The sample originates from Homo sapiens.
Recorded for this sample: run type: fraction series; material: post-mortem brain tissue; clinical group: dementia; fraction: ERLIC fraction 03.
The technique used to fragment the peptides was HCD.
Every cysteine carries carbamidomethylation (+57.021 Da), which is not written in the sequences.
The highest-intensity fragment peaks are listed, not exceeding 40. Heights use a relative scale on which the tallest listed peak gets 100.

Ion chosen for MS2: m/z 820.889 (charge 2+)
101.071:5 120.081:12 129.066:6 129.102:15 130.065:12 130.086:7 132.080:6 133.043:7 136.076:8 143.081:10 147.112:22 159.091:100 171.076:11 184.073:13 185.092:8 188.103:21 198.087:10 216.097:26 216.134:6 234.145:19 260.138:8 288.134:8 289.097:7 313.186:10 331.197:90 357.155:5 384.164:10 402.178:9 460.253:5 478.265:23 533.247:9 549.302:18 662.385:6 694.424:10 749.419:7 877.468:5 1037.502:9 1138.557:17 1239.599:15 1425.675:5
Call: NTWTTCQSIAFPSK
Assignment confidence: confident
Not ruled out: nothing close
PTMs: only the fixed ones
Calculated mass: 1639.7664 Da
Explained intensity: 85%
Bonds covered: 12 of 13
Organism: Homo sapiens
Labelled peaks: imm. Q (101.071), imm. F (120.081), y1-H2O (129.102), y1-NH3 (130.086), imm. C(cam) (133.043), y1 (147.112), imm. W (159.091), internal PS (185.092), a2 (188.103), b2-H2O (198.087), b2 (216.097), y2-H2O (216.134), y2 (234.145), internal TW-CO (260.138), internal TW (288.134), internal CQ (289.097), y3-H2O (313.186), y3 (331.197), b3-H2O (384.164), b3 (402.178), y4-H2O (460.253), y4 (478.265), y5 (549.302), y6 (662.385), y7 (749.419), y8 (877.468), y9 (1037.502), y10 (1138.557), y11 (1239.599), y12 (1425.675)